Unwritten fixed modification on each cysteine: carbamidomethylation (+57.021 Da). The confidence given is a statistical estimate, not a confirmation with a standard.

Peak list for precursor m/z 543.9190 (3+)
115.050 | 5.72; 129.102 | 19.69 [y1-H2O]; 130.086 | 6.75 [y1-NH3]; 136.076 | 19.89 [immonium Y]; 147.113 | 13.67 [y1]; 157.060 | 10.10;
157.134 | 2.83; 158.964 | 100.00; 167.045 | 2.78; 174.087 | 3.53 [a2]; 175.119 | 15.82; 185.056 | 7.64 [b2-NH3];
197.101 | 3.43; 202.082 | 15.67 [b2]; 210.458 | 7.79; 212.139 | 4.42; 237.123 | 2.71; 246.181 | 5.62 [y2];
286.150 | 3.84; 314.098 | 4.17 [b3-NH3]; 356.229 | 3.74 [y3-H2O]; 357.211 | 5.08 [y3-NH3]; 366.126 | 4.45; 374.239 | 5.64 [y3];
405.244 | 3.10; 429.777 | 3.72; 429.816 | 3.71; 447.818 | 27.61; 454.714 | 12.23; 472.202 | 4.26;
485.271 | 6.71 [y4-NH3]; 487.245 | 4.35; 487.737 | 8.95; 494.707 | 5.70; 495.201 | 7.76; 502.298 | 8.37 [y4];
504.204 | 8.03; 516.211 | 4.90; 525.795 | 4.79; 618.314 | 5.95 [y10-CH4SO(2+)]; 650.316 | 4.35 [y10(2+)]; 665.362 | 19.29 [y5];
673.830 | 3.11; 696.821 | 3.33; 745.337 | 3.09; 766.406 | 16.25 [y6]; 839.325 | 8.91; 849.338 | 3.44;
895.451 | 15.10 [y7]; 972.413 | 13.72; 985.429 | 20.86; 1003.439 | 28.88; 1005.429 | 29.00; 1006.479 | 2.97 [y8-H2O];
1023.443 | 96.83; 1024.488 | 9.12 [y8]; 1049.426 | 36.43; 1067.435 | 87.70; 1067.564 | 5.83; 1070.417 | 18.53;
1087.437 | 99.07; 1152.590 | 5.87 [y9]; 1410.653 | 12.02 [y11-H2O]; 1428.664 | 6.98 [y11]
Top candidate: SNEM[Oxidation]KEETYQQVK
Estimated probability: 0.99
Precursor error: -0.0 ppm | Bond coverage: 11 of 12 | From protein: Putative archaeal cell division protein CdvA with coiled-coil domain (cdvA, A0A060HL45) | Location: 155-167 | Observed mass: 1628.735 Da | Residues whose order the peaks leave open: S1-N2

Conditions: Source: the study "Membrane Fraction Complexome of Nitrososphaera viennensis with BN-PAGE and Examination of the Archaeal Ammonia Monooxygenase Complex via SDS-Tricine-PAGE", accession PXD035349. Source organism: Nitrososphaera viennensis EN76. Sample details: strain: EN76; material: membrane fraction; medium: freshwater medium with ammonium chloride and pyruvate; setting: continuous bioreactor culture; extract: n-dodecyl-beta-D-maltoside solubilised membrane proteins, gel bands. For digestion, trypsin was used. The instrument used was Q Exactive HF. Note that fragments of known charge are reported as if singly charged.